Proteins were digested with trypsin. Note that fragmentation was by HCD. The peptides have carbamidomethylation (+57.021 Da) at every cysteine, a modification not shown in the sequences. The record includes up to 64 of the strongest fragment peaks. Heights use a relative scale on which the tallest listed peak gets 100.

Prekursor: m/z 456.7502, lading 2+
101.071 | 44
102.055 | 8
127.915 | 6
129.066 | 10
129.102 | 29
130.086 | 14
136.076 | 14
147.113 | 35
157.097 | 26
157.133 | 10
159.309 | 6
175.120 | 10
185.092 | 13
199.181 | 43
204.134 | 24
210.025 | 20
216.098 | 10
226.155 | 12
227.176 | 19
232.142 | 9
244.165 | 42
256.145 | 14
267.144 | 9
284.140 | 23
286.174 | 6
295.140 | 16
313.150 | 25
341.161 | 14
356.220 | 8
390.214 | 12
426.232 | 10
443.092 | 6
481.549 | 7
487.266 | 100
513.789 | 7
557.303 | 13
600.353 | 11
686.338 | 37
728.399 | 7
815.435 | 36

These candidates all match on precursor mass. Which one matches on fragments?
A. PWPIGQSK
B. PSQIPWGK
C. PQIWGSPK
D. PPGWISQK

Candidate B, PSQIPWGK. For the b and y ions, the match counts are 3 for A, 10 for B, 3 for C and 2 for D.

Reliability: very strong
Matched peaks:
- y4, 487.266
- imm Q, 101.071
- y7, 815.435
- y1, 147.113
- y1-H2O, 129.102
- a2, 157.097
- b3, 313.150
- y2, 204.134
- internal-PW, 284.140
- b3-H2O, 295.140
- internal-PW-CO, 256.145
- y1-NH3, 130.086
- internal-PWG, 341.161
- b2, 185.092
- y3, 390.214
- y5, 600.353
- b4, 426.232
- internal-SQ, 216.098
- y6, 728.399